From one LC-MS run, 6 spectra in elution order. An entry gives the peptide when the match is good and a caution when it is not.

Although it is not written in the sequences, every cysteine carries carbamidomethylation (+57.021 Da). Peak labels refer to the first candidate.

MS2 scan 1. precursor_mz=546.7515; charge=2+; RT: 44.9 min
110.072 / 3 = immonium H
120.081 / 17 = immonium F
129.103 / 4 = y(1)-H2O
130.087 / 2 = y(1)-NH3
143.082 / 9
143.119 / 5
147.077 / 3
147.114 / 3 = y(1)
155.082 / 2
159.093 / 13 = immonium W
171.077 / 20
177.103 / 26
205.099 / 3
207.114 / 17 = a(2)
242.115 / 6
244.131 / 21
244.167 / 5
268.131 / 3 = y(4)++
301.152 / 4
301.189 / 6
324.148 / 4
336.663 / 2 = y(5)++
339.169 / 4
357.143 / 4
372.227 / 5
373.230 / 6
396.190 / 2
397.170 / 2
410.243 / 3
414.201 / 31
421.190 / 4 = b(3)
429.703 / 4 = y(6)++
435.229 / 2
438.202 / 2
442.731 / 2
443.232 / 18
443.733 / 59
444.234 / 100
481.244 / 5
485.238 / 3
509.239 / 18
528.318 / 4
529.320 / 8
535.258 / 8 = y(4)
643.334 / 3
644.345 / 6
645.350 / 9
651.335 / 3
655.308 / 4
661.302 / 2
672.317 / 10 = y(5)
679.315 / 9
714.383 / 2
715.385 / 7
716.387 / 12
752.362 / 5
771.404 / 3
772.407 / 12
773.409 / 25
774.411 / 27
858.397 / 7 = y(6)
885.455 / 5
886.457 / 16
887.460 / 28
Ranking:
  SFWHMQEK, probability 50%
Neutral mass: 1091.488 Da

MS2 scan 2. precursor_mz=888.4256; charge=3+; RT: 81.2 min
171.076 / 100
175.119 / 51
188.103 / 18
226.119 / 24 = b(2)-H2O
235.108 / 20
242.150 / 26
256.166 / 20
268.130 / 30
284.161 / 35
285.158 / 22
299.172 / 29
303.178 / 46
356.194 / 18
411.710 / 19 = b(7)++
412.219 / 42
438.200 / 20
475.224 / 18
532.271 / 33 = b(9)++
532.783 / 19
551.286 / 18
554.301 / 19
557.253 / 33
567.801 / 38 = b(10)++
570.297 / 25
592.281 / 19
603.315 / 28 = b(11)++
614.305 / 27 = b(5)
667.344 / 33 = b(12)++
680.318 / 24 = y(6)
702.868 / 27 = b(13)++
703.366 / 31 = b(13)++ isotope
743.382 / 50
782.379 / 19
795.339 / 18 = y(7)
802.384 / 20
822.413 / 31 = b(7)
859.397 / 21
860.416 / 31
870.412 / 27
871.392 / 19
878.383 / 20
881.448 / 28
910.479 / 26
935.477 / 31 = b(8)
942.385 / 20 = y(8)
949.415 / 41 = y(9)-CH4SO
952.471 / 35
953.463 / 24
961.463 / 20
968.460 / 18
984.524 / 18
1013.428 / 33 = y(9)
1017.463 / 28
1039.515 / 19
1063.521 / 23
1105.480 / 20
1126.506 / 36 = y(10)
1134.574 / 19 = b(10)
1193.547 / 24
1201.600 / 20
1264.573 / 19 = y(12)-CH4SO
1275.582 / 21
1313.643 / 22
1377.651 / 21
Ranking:
  KDQLEAHIQAAQAMLAM(ox)DTDETSK isolated at M+2, probability 99%
Modifications: oxidation on M17; Elemental formula: C109H181N31O42S2; Share of listed intensity explained: 31%; Neutral mass: 2662.255 Da (M+2 peak)

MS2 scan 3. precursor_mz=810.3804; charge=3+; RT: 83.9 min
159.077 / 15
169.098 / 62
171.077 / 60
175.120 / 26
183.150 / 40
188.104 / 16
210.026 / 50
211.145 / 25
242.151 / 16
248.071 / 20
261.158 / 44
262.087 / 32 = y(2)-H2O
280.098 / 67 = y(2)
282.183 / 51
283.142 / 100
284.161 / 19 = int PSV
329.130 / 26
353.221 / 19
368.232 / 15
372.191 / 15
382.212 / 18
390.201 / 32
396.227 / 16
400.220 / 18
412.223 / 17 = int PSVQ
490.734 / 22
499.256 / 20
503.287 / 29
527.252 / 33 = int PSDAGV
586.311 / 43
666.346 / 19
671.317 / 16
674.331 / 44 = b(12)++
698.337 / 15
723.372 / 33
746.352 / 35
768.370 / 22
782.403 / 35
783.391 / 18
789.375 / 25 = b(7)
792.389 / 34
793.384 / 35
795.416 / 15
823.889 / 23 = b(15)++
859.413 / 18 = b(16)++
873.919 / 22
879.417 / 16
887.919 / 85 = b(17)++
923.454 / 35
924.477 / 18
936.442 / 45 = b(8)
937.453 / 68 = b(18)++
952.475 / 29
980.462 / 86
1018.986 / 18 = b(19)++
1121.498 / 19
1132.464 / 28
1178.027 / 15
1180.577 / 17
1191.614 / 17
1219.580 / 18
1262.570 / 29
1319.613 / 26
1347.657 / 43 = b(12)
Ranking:
  HQGSELHFPSVQPSDAGVYICT, probability 90%
Modifications: only the fixed ones; Elemental formula: C106H157N29O35S; Error: +3.1 ppm; Share of listed intensity explained: 27%; Neutral mass: 2428.119 Da; Termini: one end was not made by the enzyme

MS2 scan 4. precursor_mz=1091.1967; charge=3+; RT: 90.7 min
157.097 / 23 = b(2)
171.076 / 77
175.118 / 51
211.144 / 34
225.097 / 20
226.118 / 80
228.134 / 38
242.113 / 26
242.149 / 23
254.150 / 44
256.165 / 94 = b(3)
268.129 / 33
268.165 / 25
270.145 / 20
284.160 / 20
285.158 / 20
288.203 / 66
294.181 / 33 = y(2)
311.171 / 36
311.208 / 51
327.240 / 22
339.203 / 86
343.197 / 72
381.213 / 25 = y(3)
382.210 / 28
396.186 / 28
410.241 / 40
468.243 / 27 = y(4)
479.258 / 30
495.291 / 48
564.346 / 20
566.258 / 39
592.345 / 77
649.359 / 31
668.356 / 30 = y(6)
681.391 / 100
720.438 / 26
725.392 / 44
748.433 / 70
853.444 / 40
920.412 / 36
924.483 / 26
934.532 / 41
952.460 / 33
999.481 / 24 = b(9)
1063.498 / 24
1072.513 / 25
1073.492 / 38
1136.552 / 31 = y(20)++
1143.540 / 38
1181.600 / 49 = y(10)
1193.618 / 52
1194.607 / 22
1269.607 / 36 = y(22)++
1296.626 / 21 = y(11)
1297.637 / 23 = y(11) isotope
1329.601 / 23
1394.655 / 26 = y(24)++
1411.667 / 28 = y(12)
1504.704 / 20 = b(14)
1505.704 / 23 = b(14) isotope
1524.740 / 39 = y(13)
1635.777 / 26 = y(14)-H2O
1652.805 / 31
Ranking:
  VGVVQYSHEGTFEAIQ(deam)LDDERIDSLSSFK isolated at M+1, probability 50%
  VGVVQ(deam)YSHEGTFEAIQ(deam)LDDERIDSLSSFK, probability 40%
Neutral mass: 3270.568 Da (M+1 peak)

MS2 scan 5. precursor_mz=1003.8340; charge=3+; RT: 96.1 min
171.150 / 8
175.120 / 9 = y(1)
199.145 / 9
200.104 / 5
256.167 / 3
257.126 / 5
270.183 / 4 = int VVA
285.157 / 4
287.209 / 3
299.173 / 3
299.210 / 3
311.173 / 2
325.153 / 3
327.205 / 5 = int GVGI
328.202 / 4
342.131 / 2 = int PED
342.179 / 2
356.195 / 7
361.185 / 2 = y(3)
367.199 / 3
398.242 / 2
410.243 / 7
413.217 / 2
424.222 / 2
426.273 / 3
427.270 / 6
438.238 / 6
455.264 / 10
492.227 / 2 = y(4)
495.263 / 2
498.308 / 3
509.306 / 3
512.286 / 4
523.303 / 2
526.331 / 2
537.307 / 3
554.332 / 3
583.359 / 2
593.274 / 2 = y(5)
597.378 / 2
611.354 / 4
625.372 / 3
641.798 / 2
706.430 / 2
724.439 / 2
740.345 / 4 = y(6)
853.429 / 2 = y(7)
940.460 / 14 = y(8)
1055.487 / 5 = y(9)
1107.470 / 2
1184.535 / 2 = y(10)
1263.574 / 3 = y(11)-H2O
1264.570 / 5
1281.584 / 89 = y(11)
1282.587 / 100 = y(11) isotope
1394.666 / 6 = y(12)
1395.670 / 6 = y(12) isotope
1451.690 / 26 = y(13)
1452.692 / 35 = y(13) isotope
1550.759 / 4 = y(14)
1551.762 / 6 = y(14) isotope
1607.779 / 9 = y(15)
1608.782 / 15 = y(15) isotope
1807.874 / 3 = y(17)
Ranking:
  ETLLQ(deam)DFRVVAQ(deam)GVGIPEDSIFTMADR, probability 60%
  ETLLQDFRVVAQ(deam)GVGIPEDSIFTMADR isolated at M+1, probability 15%
  ETLLQ(deam)DFRVVAQGVGIPEDSIFTMADR isolated at M+1, probability 5%
Neutral mass: 3008.480 Da

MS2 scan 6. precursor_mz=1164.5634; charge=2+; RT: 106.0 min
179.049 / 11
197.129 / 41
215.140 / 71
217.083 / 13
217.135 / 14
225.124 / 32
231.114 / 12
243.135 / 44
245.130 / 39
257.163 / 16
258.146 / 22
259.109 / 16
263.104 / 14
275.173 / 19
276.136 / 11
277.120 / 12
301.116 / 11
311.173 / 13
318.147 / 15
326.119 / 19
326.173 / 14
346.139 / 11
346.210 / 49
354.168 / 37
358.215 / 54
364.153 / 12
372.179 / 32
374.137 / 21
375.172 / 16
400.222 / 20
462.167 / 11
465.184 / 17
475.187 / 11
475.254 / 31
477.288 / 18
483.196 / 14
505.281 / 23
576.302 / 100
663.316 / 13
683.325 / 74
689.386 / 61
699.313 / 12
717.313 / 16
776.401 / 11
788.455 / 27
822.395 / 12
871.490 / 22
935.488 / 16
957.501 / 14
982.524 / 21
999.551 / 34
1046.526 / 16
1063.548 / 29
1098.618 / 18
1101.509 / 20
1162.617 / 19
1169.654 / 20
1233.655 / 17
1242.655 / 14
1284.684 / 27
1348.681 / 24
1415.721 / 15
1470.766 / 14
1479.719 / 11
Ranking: not identified
Neutral mass: 2327.112 Da

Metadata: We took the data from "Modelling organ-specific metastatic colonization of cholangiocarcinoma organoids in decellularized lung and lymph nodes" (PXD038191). The sample comes from Homo sapiens. Sample details: material: decellularized lung tissue. The digesting enzyme was trypsin. Fragmentation: HCD; instrument: Orbitrap Fusion Lumos.